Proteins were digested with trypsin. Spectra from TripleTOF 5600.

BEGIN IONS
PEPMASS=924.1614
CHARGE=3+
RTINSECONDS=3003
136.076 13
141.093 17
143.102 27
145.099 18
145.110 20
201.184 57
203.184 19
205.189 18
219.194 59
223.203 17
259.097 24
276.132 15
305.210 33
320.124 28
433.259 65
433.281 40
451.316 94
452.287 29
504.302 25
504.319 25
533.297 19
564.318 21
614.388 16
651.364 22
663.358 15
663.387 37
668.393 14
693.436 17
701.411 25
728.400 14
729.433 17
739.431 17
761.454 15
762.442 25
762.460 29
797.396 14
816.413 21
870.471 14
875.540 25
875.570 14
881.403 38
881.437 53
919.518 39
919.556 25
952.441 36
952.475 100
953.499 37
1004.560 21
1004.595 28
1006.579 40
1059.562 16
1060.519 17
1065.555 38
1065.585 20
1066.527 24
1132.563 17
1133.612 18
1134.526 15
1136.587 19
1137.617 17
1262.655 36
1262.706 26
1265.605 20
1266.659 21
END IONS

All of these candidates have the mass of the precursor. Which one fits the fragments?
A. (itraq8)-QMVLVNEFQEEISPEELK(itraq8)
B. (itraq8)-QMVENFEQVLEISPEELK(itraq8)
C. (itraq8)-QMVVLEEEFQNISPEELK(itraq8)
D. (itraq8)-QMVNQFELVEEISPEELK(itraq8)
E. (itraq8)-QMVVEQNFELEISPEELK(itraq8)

Candidate C: (itraq8)-QMVVLEEEFQNISPEELK(itraq8). Matches among the b and y ions: 7 for A, 6 for B, 11 for C, 6 for D and 8 for E.

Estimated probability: 99%
Peak assignments:
  451.32 y1
  1006.58 y6
  663.39 b3
  1262.66 b8
  305.21 tag ion
  762.44 b4
  875.54 b5
  919.56 y5
  564.32 b2
  1004.56 b6
  1133.61 b7
  693.44 y3